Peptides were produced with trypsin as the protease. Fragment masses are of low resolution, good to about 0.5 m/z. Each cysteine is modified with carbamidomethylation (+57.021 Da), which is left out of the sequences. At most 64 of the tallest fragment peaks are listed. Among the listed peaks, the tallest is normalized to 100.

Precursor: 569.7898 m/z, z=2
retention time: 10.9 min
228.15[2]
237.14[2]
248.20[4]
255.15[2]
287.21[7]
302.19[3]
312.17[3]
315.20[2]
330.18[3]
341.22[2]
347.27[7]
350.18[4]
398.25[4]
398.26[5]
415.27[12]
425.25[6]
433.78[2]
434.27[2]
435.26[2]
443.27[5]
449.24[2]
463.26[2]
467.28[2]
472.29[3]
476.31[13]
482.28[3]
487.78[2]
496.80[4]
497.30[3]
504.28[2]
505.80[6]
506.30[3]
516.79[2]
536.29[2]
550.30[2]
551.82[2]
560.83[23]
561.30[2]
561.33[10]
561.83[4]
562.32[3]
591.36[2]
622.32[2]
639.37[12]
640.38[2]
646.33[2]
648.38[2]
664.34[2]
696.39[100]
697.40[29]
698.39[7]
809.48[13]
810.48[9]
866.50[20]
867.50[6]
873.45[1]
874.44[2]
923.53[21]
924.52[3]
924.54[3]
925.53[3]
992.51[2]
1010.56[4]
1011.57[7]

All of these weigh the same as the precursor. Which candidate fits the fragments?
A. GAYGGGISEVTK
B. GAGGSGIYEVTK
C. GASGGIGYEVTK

Option C. Match counts for b and y ions: 7 for A, 9 for B and 14 for C.

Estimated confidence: secure, 99%
Peak annotations:
y2: 248.20
a5: 302.19
b5-H2O: 312.17
b5: 330.18
y3: 347.27
a6: 415.27
b6-H2O: 425.25
b6: 443.27
a7: 472.29
y4: 476.31
b7-H2O: 482.28
y10++: 505.80
prec-H2O++: 560.83
y5: 639.37
y5 M+1: 640.38
y6: 696.39
y6 M+1: 697.40
y7: 809.48
y8: 866.50
y8 M+1: 867.50
b10-H2O: 873.45
y9: 923.53
y9 M+1: 924.52
y10: 1010.56